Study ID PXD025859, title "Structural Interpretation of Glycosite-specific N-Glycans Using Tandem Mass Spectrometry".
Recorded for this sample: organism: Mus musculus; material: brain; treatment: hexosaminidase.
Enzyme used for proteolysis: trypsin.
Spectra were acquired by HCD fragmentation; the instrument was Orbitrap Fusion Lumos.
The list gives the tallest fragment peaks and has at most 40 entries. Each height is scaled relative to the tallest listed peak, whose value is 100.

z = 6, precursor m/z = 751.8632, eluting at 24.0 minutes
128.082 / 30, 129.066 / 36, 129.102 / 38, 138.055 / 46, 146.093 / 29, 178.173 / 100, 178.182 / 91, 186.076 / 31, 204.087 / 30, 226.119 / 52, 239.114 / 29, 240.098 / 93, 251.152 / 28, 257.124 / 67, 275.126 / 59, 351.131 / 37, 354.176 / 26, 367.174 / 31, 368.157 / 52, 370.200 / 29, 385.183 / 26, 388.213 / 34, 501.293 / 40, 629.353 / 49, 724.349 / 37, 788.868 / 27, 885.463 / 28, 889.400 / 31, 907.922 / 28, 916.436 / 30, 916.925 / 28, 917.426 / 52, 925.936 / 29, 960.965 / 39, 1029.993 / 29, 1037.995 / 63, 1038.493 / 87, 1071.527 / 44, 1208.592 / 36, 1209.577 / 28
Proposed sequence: no peptide assigned